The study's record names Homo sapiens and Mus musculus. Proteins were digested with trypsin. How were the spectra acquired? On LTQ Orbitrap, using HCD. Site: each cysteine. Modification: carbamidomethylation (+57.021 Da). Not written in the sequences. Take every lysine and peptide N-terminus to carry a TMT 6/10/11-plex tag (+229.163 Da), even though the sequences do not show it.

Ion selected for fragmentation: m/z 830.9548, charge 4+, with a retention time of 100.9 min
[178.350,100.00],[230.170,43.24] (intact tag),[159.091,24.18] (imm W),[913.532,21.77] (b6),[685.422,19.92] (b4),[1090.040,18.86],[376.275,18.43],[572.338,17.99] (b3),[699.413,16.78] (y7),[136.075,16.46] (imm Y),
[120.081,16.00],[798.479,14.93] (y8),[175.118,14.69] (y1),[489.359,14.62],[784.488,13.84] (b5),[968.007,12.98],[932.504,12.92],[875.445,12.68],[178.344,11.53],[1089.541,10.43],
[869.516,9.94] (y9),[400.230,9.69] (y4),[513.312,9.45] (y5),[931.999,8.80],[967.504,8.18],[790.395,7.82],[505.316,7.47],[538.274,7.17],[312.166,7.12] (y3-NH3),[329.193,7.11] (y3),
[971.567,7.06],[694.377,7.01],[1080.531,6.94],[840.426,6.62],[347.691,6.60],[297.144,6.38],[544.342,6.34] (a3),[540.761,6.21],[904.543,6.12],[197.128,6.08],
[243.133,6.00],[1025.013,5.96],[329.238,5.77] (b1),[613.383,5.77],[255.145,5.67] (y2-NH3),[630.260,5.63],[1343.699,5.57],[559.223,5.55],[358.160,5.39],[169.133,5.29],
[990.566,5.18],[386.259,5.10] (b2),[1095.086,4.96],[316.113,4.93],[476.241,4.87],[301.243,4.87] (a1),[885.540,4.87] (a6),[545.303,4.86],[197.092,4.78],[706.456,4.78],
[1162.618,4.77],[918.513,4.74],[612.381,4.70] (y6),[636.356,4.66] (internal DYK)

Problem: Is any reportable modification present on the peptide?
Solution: No.

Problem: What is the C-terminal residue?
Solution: Residue: arginine (R).

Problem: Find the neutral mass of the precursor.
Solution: It comes to 3319.790 Da, via (m/z − 1.00728) × 4.

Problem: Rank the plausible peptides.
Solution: VGWLVEWQDYKPVEYTAVSVLAGPR
Probability: 0.99

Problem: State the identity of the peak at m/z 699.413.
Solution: The annotation at m/z 699.413 is y7, which stands for the last 7 residues (SVLAGPR), charge 1+.

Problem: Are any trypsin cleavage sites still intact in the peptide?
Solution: There are none.

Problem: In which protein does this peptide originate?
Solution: ADP-ribose pyrophosphatase, mitochondrial (NUDT9, Q9BW91, Homo sapiens), residues 85 to 109.